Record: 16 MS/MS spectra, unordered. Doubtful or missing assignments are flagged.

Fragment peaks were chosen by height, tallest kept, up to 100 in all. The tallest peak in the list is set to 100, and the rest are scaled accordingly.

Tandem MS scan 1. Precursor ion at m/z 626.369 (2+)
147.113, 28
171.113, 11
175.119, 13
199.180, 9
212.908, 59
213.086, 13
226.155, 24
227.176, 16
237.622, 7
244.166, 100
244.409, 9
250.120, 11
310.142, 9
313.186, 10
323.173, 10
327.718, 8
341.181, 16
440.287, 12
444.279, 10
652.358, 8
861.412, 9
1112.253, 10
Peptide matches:
1. LGTSLKPDPVPK - 90%
Backbone bonds with an ion: 4 of 11; Source protein: Histone-lysine N-methyltransferase 2C (KMT2C, Q8NEZ4); Location: 4386-4397
Peak annotations: 244.166 = y2, 147.113 = y1, 226.155 = y2-H2O, 341.181 = b4-H2O, 213.086 = internal PD, 440.287 = y4, 171.113 = b2, 310.142 = internal PDP

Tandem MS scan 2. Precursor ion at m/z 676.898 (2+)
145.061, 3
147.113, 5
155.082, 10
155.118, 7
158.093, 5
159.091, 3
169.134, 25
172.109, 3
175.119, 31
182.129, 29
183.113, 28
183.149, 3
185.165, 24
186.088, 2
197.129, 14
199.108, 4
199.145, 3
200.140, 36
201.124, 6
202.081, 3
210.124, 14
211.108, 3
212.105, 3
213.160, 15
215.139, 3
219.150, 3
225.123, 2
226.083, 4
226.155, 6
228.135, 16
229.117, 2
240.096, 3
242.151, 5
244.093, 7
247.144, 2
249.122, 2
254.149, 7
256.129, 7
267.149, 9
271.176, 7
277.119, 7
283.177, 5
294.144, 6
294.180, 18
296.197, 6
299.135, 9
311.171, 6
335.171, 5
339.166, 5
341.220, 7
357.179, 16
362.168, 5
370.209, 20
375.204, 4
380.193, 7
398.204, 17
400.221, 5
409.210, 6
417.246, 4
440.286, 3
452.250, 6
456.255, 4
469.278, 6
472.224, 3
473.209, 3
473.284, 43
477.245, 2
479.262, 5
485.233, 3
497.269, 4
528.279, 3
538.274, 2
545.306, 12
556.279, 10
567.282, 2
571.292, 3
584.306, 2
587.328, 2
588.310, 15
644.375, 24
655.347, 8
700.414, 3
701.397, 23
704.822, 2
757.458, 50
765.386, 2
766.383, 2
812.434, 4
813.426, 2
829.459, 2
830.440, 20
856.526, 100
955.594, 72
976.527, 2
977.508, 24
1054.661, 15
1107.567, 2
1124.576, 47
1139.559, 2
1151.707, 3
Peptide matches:
1. SGGPVVVLVQLER - 99%
Backbone bonds with an ion: 10 of 12; Source protein: U5 small nuclear ribonucleoprotein 200 kDa helicase (SNRNP200, O75643); Location: 2031-2043
Peak annotations: 856.526 = y7, 955.594 = y8, 757.458 = y6, 175.119 = y1, 644.375 = y5, 370.209 = a5, 398.204 = b5, 1054.661 = y9, 545.306 = y4, 299.135 = b4, 254.149 = internal GPV, 341.220 = internal LVQ, 380.193 = b5-H2O, 296.197 = internal PVV, 469.278 = a6, 311.171 = internal GGPV, 479.262 = b6-H2O, 400.221 = y3-NH3, 158.093 = y1-NH3, 417.246 = y3, 497.269 = b6, 440.286 = internal VLVQ, 145.061 = b2, 528.279 = y4-NH3, 212.105 = internal GGP, 202.081 = b3, 1151.707 = y10

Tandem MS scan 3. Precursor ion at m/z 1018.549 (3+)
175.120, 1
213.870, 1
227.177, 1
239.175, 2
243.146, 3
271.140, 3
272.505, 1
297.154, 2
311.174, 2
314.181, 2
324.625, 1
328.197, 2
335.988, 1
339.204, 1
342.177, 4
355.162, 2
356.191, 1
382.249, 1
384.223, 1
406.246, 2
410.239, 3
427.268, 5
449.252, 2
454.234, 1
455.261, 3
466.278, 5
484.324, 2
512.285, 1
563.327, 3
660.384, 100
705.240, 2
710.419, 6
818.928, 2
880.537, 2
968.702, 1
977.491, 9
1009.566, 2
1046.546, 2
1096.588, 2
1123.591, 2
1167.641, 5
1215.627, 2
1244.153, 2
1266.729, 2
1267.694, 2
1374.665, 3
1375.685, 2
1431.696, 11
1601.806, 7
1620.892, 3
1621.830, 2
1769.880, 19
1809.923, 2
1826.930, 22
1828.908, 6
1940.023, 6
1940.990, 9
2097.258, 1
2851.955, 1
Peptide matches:
1. LAGGGVLGPAGLGPAQTPPYRPGPPDPPPPPR - 90%
Backbone bonds with an ion: 8 of 31; Source protein: Proline-rich protein 12 (PRR12, Q9ULL5); Location: 208-239
Peak annotations: 660.384 = y6, 466.278 = y4, 427.268 = a6, 455.261 = b6, 271.140 = internal GGGV, 563.327 = y5, 328.197 = a5, 297.154 = internal PAQ, 449.252 = y4-NH3, 818.928 = y15²⁺, 1123.591 = y11, 339.204 = internal LGPA, 356.191 = b5, 175.120 = y1

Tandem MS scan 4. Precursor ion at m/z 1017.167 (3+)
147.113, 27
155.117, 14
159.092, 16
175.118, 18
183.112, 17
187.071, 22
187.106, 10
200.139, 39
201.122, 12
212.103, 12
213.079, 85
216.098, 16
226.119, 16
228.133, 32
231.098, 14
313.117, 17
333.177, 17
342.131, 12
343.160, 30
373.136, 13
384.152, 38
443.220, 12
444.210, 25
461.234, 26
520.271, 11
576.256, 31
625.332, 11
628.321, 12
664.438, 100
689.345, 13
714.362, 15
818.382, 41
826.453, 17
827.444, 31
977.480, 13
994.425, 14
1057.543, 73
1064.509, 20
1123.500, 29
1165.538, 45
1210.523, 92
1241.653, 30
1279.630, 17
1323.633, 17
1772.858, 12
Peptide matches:
1. KVEEDIITELALGEDAISSSMEIDQGEK - 90%
Backbone bonds with an ion: 13 of 27; Source protein: Activating transcription factor 7-interacting protein 1 (ATF7IP, Q6VMQ6); Location: 370-397
Peak annotations: 1210.523 = y11, 1057.543 = b9, 818.382 = y7, 827.444 = b7, 576.256 = y5, 1241.653 = b11, 1123.500 = y10, 147.113 = y1, 461.234 = y4, 444.210 = y4-NH3, 187.071 = internal GE, 333.177 = y3, 1323.633 = y12, 183.112 = internal IS-H2O, 714.362 = b6, 231.098 = internal TE, 689.345 = y6, 373.136 = internal GEDA, 201.122 = internal IS, 443.220 = y4-H2O, 520.271 = b9-H2O²⁺

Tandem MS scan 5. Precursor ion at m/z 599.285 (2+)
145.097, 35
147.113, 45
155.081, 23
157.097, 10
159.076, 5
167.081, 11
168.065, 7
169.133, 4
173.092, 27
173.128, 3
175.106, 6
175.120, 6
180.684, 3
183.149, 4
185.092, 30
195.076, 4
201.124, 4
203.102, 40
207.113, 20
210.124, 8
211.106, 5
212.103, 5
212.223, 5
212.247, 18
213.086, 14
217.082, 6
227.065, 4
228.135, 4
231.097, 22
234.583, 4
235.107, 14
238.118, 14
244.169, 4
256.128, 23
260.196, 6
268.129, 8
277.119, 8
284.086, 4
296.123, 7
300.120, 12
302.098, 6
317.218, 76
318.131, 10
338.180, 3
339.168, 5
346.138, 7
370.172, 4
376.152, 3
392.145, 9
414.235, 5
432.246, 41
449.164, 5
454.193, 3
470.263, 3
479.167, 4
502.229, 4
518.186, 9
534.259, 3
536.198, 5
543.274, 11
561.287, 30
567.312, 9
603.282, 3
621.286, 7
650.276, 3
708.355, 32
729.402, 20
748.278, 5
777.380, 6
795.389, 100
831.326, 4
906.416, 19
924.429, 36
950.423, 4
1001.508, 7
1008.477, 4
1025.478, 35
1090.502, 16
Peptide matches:
1. ATTESFEDGLK - 99%
Backbone bonds with an ion: 9 of 10; Source protein: Nuclear receptor corepressor 1 (NCOR1, O75376); Location: 1303-1313
Peak annotations: 795.389 = y7, 317.218 = y3, 147.113 = y1, 432.246 = y4, 203.102 = internal TT, 924.429 = y8, 145.097 = a2, 1025.478 = y9, 708.355 = y6, 561.287 = y5, 185.092 = internal TT-H2O, 173.092 = b2, 155.081 = b2-H2O, 256.128 = b3-H2O, 231.097 = internal TE, 207.113 = internal SF-CO, 906.416 = y8-H2O, 235.107 = internal SF, 213.086 = internal TE-H2O, 300.120 = internal TES-H2O, 543.274 = y5-H2O, 318.131 = internal TES, 392.145 = internal FED, 277.119 = internal FE, 260.196 = y2, 217.082 = internal ES, 777.380 = y7-H2O, 175.106 = internal TT-CO, 302.098 = internal EDG, 414.235 = y4-H2O, 449.164 = internal FEDG, 284.086 = internal EDG-H2O

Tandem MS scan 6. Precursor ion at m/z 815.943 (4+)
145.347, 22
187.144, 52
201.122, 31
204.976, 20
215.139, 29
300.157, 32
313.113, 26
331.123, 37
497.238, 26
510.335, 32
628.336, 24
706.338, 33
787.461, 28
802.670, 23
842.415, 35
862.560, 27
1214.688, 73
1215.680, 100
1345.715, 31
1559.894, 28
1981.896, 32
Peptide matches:
1. DSQIADILSTSGTVVTITIMPAFIFEHIIK - 60%
Peak annotations: 1214.688 = y10, 187.144 = y3²⁺, 331.123 = b3, 510.335 = y4, 300.157 = internal IAD, 201.122 = internal LS, 1345.715 = y11, 215.139 = internal TI, 1559.894 = y13, 313.113 = b3-H2O, 497.238 = b5-H2O

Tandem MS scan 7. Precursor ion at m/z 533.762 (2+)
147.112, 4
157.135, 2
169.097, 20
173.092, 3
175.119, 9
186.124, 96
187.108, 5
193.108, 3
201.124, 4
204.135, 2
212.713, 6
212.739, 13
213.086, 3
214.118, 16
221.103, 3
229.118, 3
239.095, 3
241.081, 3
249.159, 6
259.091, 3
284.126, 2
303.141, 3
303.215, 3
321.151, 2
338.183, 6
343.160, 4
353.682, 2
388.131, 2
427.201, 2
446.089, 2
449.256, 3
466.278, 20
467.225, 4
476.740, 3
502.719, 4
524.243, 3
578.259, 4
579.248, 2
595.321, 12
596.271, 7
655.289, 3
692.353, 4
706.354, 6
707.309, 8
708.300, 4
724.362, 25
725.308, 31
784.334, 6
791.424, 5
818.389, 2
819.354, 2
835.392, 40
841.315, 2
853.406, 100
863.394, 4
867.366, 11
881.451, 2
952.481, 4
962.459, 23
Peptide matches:
1. NVEEEYRK - 99%
Backbone bonds with an ion: 7 of 7; Source protein: Mediator of RNA polymerase II transcription subunit 23 (MED23, Q9ULK4); Location: 759-766
Peak annotations: 853.406 = y6, 186.124 = a2, 835.392 = y6-H2O, 724.362 = y5, 466.278 = y3, 214.118 = b2, 595.321 = y4, 706.354 = y5-H2O, 147.112 = y1, 578.259 = internal EEYR, 952.481 = y7, 201.124 = internal VE-CO, 343.160 = b3, 229.118 = internal VE, 303.215 = y2, 449.256 = y3-NH3, 241.081 = internal EE-H2O, 259.091 = internal EE, 476.740 = y7²⁺, 427.201 = y6²⁺, 353.682 = y5-H2O²⁺

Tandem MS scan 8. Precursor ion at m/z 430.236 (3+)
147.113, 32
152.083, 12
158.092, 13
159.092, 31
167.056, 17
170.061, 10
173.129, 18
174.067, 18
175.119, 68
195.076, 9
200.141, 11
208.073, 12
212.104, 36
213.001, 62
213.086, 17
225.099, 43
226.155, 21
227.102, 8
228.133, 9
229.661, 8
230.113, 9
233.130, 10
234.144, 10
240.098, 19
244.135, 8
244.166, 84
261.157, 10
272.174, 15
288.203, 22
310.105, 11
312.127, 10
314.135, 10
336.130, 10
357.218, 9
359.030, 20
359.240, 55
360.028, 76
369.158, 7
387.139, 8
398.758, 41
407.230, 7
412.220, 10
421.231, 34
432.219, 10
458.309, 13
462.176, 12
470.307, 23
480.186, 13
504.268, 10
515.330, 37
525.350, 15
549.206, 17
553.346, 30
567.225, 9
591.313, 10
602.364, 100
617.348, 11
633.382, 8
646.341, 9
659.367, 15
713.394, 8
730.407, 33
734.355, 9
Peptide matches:
1. EALLAEM[Oxidation]GVAIR - 90%
Backbone bonds with an ion: 5 of 11; Source protein: Kinesin-like protein KIF1B (KIF1B, O60333); Location: 506-517
Peak annotations: 175.119 = y1, 359.240 = y3, 515.330 = y5, 288.203 = y2, 158.092 = y1-NH3, 458.309 = y4, 229.661 = y4²⁺

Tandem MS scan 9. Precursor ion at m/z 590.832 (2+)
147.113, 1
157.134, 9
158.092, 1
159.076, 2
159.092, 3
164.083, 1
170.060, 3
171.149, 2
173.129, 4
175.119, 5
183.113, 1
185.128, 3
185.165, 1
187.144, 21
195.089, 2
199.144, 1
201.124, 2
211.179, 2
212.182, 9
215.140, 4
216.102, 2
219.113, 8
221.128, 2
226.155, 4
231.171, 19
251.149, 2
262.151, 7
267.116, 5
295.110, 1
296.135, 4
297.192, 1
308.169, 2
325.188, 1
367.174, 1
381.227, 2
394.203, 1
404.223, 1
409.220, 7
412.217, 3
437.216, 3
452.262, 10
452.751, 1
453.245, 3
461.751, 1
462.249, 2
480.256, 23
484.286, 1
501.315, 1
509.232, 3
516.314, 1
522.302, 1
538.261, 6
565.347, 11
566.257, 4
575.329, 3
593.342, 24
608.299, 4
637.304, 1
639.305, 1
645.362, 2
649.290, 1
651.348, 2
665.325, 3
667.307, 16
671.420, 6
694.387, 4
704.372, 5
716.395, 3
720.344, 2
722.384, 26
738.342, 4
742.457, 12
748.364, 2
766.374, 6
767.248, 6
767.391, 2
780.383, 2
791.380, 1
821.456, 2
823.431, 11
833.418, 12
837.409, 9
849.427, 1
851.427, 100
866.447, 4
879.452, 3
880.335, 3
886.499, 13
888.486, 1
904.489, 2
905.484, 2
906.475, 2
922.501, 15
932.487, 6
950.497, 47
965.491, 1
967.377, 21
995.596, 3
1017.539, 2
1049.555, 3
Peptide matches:
1. ALDHTLARQR - 90%
Backbone bonds with an ion: 6 of 9; Source protein: von Willebrand factor A domain-containing protein 7 (VWA7, Q9Y334); Location: 153-162
Peak annotations: 722.384 = b7, 157.134 = a2, 409.220 = a4, 538.261 = b5, 175.119 = y1, 704.372 = b7-H2O, 694.387 = a7, 185.128 = b2, 437.216 = b4, 651.348 = b6, 158.092 = y1-NH3

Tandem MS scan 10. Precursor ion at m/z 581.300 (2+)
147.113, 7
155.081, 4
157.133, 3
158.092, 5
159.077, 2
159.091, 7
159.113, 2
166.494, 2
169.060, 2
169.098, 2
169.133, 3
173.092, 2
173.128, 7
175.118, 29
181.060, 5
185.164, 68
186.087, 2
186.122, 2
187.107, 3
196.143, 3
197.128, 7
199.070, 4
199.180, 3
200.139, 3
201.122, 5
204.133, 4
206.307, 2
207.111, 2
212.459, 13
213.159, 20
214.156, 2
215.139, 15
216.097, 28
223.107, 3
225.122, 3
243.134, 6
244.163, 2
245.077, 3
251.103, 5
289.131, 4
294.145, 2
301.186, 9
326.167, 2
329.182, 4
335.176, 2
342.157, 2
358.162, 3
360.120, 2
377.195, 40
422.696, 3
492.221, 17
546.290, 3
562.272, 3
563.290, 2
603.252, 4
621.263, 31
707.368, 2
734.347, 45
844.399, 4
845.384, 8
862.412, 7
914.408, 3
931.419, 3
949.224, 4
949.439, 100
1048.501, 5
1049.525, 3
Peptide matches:
1. LVSQIEDAMR - 99%
Backbone bonds with an ion: 8 of 9; Source protein: Mediator of RNA polymerase II transcription subunit 15 (MED15, Q96RN5); Location: 19-28
Peak annotations: 949.439 = y8, 185.164 = a2, 734.347 = y6, 377.195 = y3, 621.263 = y5, 175.118 = y1, 216.097 = internal SQ, 213.159 = b2, 492.221 = y4, 215.139 = internal IE-CO, 845.384 = y7-NH3, 862.412 = y7, 243.134 = internal IE, 158.092 = y1-NH3, 1048.501 = y9, 329.182 = internal SQI, 844.399 = y7-H2O, 603.252 = y5-H2O, 289.131 = y2-NH3, 358.162 = internal IED, 225.122 = internal IE-H2O, 245.077 = internal ED, 422.696 = y7-H2O²⁺, 931.419 = y8-H2O, 187.107 = internal VS, 169.098 = internal VS-H2O, 159.113 = internal VS-CO

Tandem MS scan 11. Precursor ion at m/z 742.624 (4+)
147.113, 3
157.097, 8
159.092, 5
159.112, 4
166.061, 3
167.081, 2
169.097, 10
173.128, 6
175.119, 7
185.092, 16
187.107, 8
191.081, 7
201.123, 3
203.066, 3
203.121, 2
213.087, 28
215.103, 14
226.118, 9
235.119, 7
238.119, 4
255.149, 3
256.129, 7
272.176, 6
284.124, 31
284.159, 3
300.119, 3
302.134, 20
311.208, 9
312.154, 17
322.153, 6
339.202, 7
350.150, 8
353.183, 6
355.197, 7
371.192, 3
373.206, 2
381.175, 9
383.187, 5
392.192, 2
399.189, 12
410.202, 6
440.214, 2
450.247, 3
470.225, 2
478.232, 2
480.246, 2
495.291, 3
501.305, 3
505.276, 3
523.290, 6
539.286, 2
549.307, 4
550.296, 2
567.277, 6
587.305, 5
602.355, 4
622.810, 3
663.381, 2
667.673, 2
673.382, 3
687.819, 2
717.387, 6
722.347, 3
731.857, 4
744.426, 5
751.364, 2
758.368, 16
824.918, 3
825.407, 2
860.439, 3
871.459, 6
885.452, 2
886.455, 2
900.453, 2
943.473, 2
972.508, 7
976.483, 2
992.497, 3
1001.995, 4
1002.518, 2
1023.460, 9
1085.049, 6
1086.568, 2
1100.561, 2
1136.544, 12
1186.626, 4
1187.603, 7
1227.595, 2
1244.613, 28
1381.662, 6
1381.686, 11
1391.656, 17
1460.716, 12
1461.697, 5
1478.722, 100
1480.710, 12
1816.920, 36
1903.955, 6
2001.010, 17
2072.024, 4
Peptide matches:
1. VDSVPDVSPAPSPAGIPHGSQTIGNHFQR - 99%
Backbone bonds with an ion: 20 of 28; Source protein: AT-rich interactive domain-containing protein 2 (ARID2, Q68CP9); Location: 624-652
Peak annotations: 1478.722 = y13, 1816.920 = y17, 284.124 = b3-H2O, 213.087 = internal PD, 1244.613 = y11, 302.134 = b3, 2001.010 = y19, 312.154 = internal VPD, 185.092 = internal SP, 758.368 = y6, 215.103 = b2, 1460.716 = y13-H2O, 399.189 = internal DSVP, 169.097 = internal PA, 226.118 = internal PAG, 157.097 = internal SP-CO, 187.107 = a2, 339.202 = internal PAGI, 972.508 = y8, 1187.603 = y10, 355.197 = internal VSPA, 235.119 = internal PH, 256.129 = internal SPA, 175.119 = y1, 1085.049 = y21²⁺, 523.290 = internal PSPAGI, 1903.955 = y18, 410.202 = internal PSPAG, 1381.662 = y12, 353.183 = internal SPAP, 871.459 = y7, 567.277 = internal PDVSPA, 1461.697 = y13-NH3, 587.305 = y4, 383.187 = b4-H2O, 2072.024 = y20, 238.119 = internal SPA-H2O, 860.439 = y16²⁺, 450.247 = y3, 284.159 = internal SVP, 203.066 = internal DS, 992.497 = y19-NH3²⁺, 622.810 = y11²⁺, 824.918 = y15²⁺, 167.081 = internal SP-H2O, 1227.595 = y11-NH3, 1100.561 = y9, 667.673 = y19³⁺, 943.473 = y18-H2O²⁺, 480.246 = b5-H2O, 900.453 = y17-NH3²⁺

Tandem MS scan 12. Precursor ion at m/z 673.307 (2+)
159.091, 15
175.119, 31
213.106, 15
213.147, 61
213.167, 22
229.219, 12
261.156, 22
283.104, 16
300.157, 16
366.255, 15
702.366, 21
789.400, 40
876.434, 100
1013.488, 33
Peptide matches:
1. M[Oxidation]GQHSSNVQWR - 99%
Backbone bonds with an ion: 5 of 10; Source protein: E3 SUMO-protein ligase RanBP2 (RANBP2, P49792); Location: 300-310
Peak annotations: 876.434 = y7, 789.400 = y6, 1013.488 = y8, 175.119 = y1, 702.366 = y5, 159.091 = W immonium

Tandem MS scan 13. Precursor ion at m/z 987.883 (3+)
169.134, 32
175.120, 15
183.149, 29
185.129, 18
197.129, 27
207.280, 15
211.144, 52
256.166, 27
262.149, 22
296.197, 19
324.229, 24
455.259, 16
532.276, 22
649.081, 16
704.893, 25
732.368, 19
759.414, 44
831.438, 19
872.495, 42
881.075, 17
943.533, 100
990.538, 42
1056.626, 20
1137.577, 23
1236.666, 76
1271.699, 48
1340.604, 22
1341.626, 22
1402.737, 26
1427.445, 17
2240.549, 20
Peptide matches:
1. LNIHNVVAEFVPLIMNTIAIQVSAQAR - 90%
Backbone bonds with an ion: 10 of 26; Source protein: Transformation/transcription domain-associated protein (TRRAP, Q9Y4A5); Location: 241-267
Peak annotations: 943.533 = y9, 1236.666 = b11, 211.144 = internal PL, 1271.699 = y12, 759.414 = y7, 990.538 = b9, 872.495 = y8, 169.134 = internal VP-CO, 183.149 = internal PL-CO, 197.129 = internal VP, 1402.737 = y13, 324.229 = internal PLI, 532.276 = y5, 1056.626 = y10, 185.129 = internal IA, 175.120 = y1

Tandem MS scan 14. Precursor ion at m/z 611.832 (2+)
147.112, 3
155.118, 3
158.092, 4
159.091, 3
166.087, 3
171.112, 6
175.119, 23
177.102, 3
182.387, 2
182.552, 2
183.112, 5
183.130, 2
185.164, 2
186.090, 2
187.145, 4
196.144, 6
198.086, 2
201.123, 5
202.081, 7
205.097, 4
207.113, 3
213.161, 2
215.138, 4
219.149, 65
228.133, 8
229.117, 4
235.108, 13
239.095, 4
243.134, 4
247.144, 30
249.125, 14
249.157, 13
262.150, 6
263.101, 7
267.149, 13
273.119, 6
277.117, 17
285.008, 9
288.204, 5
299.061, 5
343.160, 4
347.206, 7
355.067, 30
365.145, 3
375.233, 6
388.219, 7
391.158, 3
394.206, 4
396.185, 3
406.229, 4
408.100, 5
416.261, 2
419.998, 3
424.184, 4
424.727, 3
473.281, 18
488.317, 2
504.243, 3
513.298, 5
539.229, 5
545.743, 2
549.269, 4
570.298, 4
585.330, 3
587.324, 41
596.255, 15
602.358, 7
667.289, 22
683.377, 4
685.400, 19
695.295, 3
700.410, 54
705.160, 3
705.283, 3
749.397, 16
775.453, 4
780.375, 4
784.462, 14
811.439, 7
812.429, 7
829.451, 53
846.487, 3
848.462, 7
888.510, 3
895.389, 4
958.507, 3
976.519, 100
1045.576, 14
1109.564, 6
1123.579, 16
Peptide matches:
1. LGGFVM[Oxidation]NILSR - 90%
Backbone bonds with an ion: 10 of 10; Source protein: Symplekin (SYMPK, Q92797); Location: 1012-1022
Peak annotations: 175.119 = y1, 685.400 = y6-CH4SO, 749.397 = y6, 1045.576 = y10-CH4SO, 784.462 = y7-CH4SO, 228.133 = b3, 602.358 = y5, 848.462 = y7, 262.150 = y2, 375.233 = y3, 171.112 = b2, 1109.564 = y10, 158.092 = y1-NH3, 585.330 = y5-NH3, 488.317 = y4

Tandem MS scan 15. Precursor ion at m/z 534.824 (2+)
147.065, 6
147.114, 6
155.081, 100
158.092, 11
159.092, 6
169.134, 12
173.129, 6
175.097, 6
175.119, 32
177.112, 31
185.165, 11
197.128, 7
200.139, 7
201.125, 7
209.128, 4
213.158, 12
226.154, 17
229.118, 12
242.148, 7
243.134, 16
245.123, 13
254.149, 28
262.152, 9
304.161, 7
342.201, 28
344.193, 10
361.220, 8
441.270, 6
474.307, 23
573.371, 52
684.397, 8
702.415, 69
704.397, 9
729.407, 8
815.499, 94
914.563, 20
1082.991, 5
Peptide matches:
1. GPVLEVIVSR - 99%
Backbone bonds with an ion: 8 of 9; Source protein: Activating signal cointegrator 1 complex subunit 3 (ASCC3, Q8N3C0); Location: 1463-1472
Peak annotations: 155.081 = b2, 815.499 = y7, 702.415 = y6, 573.371 = y5, 175.119 = y1, 342.201 = internal VLE, 254.149 = b3, 474.307 = y4, 914.563 = y8, 226.154 = a3, 243.134 = internal LE, 245.123 = y2-NH3, 213.158 = internal VL, 169.134 = internal PV-CO, 229.118 = internal EV, 158.092 = y1-NH3, 185.165 = internal VL-CO, 344.193 = y3-NH3, 262.152 = y2, 684.397 = y6-H2O, 361.220 = y3, 197.128 = internal PV, 201.125 = internal EV-CO, 441.270 = internal VLEV

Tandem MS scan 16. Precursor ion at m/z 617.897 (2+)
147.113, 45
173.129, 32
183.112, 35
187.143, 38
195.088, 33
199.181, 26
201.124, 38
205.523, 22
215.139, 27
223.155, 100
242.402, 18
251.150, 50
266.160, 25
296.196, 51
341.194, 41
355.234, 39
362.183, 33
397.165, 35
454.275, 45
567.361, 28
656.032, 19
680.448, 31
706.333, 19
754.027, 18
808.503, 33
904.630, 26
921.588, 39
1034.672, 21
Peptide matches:
1. VTLLQLLLGHK - 99%
Backbone bonds with an ion: 8 of 10; Source protein: Nuclear receptor-interacting protein 1 (NRIP1, P48552); Location: 498-508
Peak annotations: 296.196 = b3-H2O, 147.113 = y1, 454.275 = y4, 341.194 = y3, 921.588 = y8, 355.234 = internal LLQ, 187.143 = internal TL-CO, 201.124 = b2, 183.112 = b2-H2O, 195.088 = internal GH, 808.503 = y7, 173.129 = a2, 680.448 = y6, 567.361 = y5, 215.139 = internal TL, 266.160 = y2-H2O, 1034.672 = y9

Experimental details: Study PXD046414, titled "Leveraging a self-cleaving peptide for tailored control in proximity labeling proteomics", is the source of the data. The biological material was derived from Homo sapiens. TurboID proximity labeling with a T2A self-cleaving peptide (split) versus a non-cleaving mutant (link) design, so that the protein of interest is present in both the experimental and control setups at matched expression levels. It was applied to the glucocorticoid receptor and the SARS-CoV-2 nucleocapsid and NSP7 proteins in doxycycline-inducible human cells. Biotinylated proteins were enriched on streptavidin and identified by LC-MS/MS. Protease for the digest: trypsin. The data come from Q Exactive HF. Charge deconvolution was applied to those fragments whose charge was readable.